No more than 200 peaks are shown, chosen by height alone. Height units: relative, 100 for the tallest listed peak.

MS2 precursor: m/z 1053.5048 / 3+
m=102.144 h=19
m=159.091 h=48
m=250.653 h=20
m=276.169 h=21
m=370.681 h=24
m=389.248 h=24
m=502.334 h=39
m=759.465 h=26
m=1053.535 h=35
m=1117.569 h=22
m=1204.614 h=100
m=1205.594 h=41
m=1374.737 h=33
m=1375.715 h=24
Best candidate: TVDPNNLEETDAALDWGLSNDEASVIITR
Match confidence: good, 90%
Theoretical neutral mass: 3157.5051 Da
Intensity explained: 66%
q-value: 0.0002
Precursor neutral mass: 3157.493 Da
Order not shown by the fragments: T1-W16, G17-L18, N20-E22, A23-V25, T28-R29
Labelled peaks: W immonium at 159.091, y_2 at 276.169, y_3 at 389.248, y_4 at 502.334, y_7 at 759.465, y_10 at 1117.569, y_11 at 1204.614, y_13 at 1374.737

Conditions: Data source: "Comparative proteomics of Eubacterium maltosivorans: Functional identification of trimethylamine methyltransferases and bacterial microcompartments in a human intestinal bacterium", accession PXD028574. The sample was sourced from Eubacterium maltosivorans. Eubacterium maltosivorans, a human gut bacterium, was grown on different quaternary amines (carnitine, choline, betaine) and a further condition to identify proteins such as trimethylamine methyltransferases and bacterial microcompartment proteins involved in their degradation. Each condition was done in two biological replicates and analysed by shotgun proteomics. Experimental condition: material: cells; medium: basal medium with 2.5 g/L peptone and 2.5 g/L yeast extract; time: late exponential phase. The proteins underwent trypsin digestion. Acquired on Orbitrap Exploris 480 with HCD.